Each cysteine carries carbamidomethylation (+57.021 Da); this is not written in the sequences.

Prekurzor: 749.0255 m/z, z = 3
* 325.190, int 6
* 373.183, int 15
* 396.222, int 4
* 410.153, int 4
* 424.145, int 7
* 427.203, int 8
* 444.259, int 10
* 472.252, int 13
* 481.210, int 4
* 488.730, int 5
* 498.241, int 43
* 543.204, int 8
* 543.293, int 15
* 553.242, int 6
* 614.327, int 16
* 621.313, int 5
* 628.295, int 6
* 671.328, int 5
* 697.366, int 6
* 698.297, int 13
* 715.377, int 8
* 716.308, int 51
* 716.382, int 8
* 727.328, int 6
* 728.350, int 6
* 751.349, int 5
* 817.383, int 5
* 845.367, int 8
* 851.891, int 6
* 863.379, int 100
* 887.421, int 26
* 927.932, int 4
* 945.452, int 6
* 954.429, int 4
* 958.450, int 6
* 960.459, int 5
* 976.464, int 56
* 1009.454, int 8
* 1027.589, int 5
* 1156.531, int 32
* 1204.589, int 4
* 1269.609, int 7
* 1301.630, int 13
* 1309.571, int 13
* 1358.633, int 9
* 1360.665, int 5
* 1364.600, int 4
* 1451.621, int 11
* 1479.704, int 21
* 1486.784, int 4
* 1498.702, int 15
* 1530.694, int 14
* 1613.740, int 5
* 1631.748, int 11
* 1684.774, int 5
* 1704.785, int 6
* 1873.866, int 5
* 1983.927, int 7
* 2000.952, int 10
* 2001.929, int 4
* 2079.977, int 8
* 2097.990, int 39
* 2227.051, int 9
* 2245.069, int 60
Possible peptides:
  FPQVAATGDGPDIIFW[+31.9898]AHDR (confidence 0.90)
Molecular formula: C102H145N27O31; Precursor mass error: -2.4 ppm; Share of listed intensity explained: 76%; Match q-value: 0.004; Protein match: Maltose/maltodextrin-binding periplasmic protein (malE, P0AEX9); Species: Escherichia coli; Neutral mass: 2244.055 Da
Ions assigned: 373.183 b3 | 396.222 PQVA internal | 427.203 y3 | 444.259 a4 | 472.252 b4 | 481.210 y4-NH3 | 488.730 y7++ | 498.241 y4 | 543.293 b5 | 614.327 b6 | 697.366 b7-H2O | 698.297 y5-H2O | 715.377 b7 | 716.308 y5 | 845.367 y6-H2O | 851.891 y15++ | 863.379 y6 | 887.421 b9 | 927.932 y17-H2O++ | 958.450 y7-H2O | 976.464 y7 | 1156.531 b12 | 1204.589 y9 | 1269.609 b13 | 1301.630 y10 | 1358.633 y11 | 1530.694 y13 | 1613.740 y14-H2O | 1631.748 y14 | 1684.774 y15-H2O | 1983.927 y18-NH3 | 2000.952 y18 | 2079.977 y19-H2O | 2097.990 y19 | 2245.069 precursor

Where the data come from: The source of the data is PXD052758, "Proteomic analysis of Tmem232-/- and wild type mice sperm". Biological source: Mus musculus. Sample conditions: material: sperm from caudal epididymis; time: 8 weeks old; multiplexed genotypes: Tmem232 knockout and wild type. Peptides were generated by digestion with trypsin. Data were collected on timsTOF Pro. The software merged each recognised isotope cluster into one peak at charge 1.